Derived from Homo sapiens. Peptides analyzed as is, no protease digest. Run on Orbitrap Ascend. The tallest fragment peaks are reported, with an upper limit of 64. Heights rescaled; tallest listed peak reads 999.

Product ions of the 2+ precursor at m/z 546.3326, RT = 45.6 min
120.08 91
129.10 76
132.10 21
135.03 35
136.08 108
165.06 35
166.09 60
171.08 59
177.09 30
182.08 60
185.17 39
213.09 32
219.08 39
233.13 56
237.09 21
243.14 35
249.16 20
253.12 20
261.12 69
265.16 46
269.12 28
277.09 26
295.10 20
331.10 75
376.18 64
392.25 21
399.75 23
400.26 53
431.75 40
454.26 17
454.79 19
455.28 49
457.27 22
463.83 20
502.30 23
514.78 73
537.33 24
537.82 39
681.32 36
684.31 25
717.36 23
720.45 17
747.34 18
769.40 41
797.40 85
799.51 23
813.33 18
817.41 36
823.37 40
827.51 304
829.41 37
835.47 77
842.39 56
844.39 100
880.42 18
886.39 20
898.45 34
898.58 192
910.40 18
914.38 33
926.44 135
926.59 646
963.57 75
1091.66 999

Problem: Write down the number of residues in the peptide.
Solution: 9 residues.

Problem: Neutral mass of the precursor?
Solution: Computed: 1090.651 Da. Method: (m/z − 1.00728) × 2.

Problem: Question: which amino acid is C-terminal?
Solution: Phenylalanine [F].

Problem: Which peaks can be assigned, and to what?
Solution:
y1	166.09
y2	265.16
y6	720.45
y7	835.47
y8	963.57
b7	827.51
b8	926.59
b8-H2O++	454.79
b8-NH3++	455.28
precursor-H2O++	537.33
precursor-NH3++	537.82
precursor	1091.66
Imm-F	120.08

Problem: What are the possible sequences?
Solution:
1. KKDRVTVVF (90%)
2. KKRAETLVF (5%)

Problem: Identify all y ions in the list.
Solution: y1, y2, y6, y7 and y8.